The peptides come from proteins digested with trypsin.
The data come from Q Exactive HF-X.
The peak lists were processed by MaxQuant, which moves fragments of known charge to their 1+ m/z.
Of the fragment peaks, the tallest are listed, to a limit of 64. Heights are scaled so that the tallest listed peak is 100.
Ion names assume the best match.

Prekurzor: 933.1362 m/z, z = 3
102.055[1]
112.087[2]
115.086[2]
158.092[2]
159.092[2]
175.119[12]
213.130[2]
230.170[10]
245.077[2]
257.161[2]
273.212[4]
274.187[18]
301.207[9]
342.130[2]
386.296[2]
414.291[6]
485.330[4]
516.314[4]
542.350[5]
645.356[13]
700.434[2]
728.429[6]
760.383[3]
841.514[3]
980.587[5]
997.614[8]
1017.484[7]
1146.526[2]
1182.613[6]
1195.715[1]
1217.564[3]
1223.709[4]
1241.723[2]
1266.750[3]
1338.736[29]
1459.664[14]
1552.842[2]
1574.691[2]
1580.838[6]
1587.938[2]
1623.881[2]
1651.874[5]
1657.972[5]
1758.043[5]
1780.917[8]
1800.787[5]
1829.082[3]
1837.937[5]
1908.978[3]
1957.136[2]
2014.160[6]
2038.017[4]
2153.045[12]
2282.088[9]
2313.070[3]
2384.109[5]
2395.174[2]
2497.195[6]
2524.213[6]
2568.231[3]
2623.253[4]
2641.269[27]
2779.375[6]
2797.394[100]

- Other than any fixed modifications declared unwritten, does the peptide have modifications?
  Yes. On the peptide: a TMT 6/10/11-plex tag on the N-terminus.

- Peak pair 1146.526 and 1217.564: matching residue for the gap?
  With a residue mass of 71.037, alanine (A) matches the gap of 71.038.

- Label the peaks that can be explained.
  [(175.119, "y(1) +R"), (274.187, "y(2) +V"), (516.314, "y(4) +LE"), (645.356, "y(5) +E"), (760.383, "y(6) +D"), (1017.484, "y(9) +GAE"), (1146.526, "y(10) +E"), (1217.564, "y(11) +A"), (1459.664, "y(14) +GGQ"), (1574.691, "y(15) +D"), (1800.787, "y(17) +PE"), (2313.070, "y(21)"), (2384.109, "y(22) +A"), (2497.195, "y(23) +L"), (301.207, "b(1) +(+229.16)-A"), (414.291, "b(2) +L"), (485.330, "b(3) +A"), (542.350, "b(4) +G"), (728.429, "b(5) +W"), (841.514, "b(6) +L"), (997.614, "b(7) +R"), (1223.709, "b(9) +PE"), (1338.736, "b(10) +D"), (1580.838, "b(13) +GGQ"), (1651.874, "b(14) +A"), (1780.917, "b(15) +E"), (1837.937, "b(16) +G"), (1908.978, "b(17) +A"), (2038.017, "b(18) +E"), (2153.045, "b(19) +D"), (2282.088, "b(20) +E"), (2395.174, "b(21) +L"), (2524.213, "b(22) +E"), (158.092, "y(1)-NH3"), (257.161, "y(2)-NH3"), (980.587, "b(7)-NH3"), (273.212, "a(1)"), (386.296, "a(2)"), (700.434, "a(5)"), (1195.715, "a(9)"), (1552.842, "a(13)"), (1623.881, "a(14)"), (2797.394, "p"), (245.077, "internal-ED"), (342.130, "internal-PED"), (102.055, "imm(E)"), (112.087, "imm(R-NH3)"), (159.092, "imm(W)"), (230.170, "whole tag")]

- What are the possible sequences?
  1) (+229.16)-ALAGWLRPEDGGQAEGAEDELEVR, probability 0.99